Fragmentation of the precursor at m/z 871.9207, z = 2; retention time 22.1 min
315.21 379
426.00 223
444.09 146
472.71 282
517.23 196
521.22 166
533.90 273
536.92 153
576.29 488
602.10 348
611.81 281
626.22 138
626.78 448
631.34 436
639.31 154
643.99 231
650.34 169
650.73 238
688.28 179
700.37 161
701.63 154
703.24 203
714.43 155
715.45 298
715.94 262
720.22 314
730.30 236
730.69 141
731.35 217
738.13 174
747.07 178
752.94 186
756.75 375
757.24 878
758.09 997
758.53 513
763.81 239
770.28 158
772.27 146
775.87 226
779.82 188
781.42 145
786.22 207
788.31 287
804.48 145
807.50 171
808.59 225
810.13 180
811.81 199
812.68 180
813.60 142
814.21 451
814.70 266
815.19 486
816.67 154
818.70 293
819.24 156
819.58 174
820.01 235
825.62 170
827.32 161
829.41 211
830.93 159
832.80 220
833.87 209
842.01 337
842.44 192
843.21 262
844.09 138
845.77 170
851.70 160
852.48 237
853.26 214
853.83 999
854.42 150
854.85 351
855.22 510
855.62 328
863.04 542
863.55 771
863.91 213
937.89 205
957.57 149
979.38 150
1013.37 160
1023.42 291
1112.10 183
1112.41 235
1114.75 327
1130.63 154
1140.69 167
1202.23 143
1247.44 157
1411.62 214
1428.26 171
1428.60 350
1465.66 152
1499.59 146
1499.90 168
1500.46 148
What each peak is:
315.21  y3
444.09  b4
517.23  y5
631.34  y6
650.34  y12(2+)
730.30  y7
786.22  b7
815.19  y15(2+)
829.41  y8
863.04  precursor-H2O(2+)
957.57  y9
1411.62  b13-NH3
1428.60  b13 or y13
1499.59  b14
Peptide call: NAEENNNKVVNSDAPK
Certainty: firm
Also possible: -
Backbone bonds with an ion: 9 of 15

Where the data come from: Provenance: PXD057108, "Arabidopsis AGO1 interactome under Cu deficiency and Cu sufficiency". Sample: Arabidopsis thaliana. The sample: strain: Col-0; material: seedlings; time: 12 days growth; extract: Strep-Tactin affinity purification of TST-AGO1 complexes. The protease used was trypsin. Acquired on Orbitrap Fusion with CID. Fragments were measured at unit resolution, so match them within 0.5 m/z.